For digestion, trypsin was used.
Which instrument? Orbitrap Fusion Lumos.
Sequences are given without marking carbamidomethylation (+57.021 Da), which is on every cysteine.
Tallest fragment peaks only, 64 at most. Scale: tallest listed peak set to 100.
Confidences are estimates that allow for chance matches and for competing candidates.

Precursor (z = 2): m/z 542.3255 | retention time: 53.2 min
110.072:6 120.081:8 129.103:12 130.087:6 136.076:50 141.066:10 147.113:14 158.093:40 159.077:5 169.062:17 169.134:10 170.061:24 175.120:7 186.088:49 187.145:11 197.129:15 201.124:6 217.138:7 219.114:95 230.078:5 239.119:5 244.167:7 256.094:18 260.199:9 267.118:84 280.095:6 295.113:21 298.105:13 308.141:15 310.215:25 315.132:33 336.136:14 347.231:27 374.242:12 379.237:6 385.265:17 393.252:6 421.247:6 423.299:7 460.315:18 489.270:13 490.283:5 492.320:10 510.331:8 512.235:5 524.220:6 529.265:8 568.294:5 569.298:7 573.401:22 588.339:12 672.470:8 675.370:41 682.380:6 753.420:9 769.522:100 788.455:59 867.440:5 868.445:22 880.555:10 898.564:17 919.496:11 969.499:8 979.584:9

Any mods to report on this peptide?
None.

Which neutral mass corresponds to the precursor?
1082.636 Da; that is (m/z − 1.00728) times 2.

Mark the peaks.
769.522 = y7 | 186.088 = b2 | 158.093 = a2 | 315.132 = b3 | 347.231 = y3 | 310.215 = internal PVL | 573.401 = y5 | 460.315 = y4 | 898.564 = y8 | 385.265 = y7++ | 169.062 = b2-NH3 | 147.113 = y1 | 298.105 = b3-NH3 | 129.103 = y1-H2O | 880.555 = y8-H2O | 260.199 = y2 | 510.331 = internal PVLIS | 672.470 = y6 | 423.299 = internal PVLI | 130.087 = y1-NH3

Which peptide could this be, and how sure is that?
NAEPVLISLK
Confidence in the match: high
Likely interfering peptide: YMLSVDNLK (2+, m/z 541.78): 295.113 = b2 | 374.242 = y3 | 489.270 = y4 | 588.339 = y5 | 675.370 = y6 | 788.455 = y7 | 919.496 = y8